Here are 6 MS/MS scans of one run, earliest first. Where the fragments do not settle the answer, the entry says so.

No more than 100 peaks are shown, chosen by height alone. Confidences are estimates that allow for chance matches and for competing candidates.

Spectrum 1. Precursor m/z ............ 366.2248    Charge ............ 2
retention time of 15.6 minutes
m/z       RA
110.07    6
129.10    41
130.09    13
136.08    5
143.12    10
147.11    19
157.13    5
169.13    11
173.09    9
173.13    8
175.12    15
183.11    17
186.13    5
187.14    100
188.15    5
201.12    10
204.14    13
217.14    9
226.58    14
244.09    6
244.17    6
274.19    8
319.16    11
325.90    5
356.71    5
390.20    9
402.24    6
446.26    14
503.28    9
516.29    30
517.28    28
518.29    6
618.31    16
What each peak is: -
Interpretation: unidentified

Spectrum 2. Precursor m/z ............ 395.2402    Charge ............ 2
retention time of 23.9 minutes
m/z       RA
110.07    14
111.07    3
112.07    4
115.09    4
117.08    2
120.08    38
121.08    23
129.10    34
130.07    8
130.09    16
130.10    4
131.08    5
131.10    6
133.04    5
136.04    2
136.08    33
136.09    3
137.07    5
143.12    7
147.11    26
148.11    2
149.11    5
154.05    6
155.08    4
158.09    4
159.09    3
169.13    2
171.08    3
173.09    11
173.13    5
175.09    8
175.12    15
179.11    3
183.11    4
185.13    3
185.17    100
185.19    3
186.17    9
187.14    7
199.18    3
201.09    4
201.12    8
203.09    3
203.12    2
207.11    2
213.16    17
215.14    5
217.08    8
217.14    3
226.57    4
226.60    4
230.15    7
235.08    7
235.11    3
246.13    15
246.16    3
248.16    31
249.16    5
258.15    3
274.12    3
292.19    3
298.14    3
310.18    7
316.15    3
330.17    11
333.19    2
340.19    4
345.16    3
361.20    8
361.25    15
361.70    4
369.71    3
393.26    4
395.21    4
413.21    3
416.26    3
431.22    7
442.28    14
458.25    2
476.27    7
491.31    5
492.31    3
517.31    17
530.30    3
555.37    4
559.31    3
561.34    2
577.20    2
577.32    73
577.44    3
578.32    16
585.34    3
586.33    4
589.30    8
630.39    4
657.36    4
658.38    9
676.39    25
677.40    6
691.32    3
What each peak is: 147.11: y1 +K; 248.16: y2 +T; 361.25: y3 +L; 476.27: y4 +D; 577.32: y5 +T; 676.39: y6 +V; 213.16: b2 +LV; 129.10: y1-18; 130.09: y1-17; 230.15: y2-18; 559.31: y5-18; 658.38: y6-18; 185.17: a2; 298.14: VTD-18 internal; 316.15: VTD internal; 330.17: TDL internal; 431.22: TDLT internal; 186.17: a2 M+1; 249.16: y2 M+1; 578.32: y5 M+1; 677.40: y6 M+1
Interpretation: LVTDLTK
Certainty: 0.95

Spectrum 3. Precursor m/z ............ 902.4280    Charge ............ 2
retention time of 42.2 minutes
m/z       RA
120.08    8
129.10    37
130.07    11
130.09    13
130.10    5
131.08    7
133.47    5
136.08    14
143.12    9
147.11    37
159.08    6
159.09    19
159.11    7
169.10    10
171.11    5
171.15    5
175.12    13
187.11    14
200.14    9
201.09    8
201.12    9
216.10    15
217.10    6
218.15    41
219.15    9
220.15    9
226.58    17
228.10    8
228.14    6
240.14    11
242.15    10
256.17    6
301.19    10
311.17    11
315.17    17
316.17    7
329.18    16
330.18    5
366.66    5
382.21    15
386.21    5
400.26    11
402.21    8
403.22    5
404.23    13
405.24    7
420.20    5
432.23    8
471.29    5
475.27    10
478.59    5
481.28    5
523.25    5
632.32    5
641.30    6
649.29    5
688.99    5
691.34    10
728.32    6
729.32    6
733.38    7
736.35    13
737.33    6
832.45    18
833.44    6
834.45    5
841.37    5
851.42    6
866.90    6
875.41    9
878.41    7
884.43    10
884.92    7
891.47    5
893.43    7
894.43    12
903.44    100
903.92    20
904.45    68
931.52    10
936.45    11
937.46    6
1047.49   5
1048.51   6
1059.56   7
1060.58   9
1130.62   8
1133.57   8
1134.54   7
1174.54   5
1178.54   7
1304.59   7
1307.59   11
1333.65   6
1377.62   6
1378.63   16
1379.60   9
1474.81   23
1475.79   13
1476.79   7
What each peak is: -
Interpretation: unassigned

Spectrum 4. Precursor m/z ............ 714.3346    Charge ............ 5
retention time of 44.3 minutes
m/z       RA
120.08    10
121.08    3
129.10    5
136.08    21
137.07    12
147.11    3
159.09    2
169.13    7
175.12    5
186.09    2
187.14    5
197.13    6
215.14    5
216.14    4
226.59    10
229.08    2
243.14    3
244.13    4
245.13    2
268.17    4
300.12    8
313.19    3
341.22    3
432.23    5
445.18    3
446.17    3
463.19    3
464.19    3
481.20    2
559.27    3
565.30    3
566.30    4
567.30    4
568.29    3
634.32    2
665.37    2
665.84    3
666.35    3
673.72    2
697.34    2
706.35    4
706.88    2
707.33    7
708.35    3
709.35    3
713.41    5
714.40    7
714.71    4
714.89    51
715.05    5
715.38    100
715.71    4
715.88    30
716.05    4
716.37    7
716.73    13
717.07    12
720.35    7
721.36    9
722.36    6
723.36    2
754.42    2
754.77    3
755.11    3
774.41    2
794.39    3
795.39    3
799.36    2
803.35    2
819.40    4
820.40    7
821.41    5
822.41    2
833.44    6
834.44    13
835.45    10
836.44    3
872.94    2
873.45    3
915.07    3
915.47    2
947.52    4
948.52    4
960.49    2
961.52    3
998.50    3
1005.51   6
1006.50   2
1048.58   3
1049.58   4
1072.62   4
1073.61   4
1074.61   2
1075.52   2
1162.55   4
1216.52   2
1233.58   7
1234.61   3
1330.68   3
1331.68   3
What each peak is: -
Interpretation: unidentified

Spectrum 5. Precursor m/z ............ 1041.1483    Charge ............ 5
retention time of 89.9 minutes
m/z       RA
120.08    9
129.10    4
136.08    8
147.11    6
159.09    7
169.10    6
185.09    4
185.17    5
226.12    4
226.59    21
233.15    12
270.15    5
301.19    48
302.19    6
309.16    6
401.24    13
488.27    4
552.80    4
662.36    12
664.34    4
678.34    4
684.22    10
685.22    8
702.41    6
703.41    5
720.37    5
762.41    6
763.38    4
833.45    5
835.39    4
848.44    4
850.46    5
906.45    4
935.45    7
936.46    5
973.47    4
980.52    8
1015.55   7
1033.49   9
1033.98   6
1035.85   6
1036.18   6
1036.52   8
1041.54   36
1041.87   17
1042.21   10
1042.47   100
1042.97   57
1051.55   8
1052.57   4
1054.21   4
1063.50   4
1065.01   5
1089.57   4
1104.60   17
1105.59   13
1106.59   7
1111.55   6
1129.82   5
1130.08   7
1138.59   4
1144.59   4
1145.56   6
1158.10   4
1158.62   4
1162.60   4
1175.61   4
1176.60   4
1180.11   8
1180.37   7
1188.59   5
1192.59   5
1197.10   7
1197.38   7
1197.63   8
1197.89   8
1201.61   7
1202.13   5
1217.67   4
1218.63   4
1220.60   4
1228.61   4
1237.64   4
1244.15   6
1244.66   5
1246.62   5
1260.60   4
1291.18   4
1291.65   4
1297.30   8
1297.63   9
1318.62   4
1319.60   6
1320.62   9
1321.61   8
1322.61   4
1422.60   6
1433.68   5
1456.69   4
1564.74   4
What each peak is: -
Interpretation: no peptide assigned

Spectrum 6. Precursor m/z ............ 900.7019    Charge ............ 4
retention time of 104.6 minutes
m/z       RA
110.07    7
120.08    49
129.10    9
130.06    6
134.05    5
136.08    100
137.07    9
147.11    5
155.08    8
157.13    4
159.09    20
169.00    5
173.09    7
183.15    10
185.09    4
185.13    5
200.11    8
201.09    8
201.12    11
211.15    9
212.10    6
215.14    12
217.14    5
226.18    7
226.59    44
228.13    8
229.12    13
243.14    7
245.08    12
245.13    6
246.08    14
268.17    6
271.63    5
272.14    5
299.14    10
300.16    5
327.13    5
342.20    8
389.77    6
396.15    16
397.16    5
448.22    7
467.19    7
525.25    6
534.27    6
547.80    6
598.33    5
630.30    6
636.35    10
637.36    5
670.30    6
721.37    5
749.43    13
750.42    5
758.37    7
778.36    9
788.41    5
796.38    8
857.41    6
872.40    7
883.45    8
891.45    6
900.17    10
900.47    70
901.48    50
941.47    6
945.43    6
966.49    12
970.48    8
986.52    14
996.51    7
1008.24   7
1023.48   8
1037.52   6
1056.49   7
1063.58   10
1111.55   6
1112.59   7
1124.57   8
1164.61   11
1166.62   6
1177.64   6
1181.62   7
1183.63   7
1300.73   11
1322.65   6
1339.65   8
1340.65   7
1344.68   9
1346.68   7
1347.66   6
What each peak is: -
Interpretation: no peptide assigned

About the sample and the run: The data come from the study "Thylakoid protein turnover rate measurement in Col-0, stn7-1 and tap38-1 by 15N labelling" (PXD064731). Biological source: Arabidopsis thaliana. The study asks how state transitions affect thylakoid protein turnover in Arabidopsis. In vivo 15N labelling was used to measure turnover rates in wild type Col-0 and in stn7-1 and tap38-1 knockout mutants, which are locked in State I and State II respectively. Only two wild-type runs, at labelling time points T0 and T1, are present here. Recorded for this sample: strain: Col-0; genotype: wild type; treatment: 15N metabolic labelling. The digesting enzyme was trypsin. The spectra come from Orbitrap Exploris 240, and fragmentation was by HCD.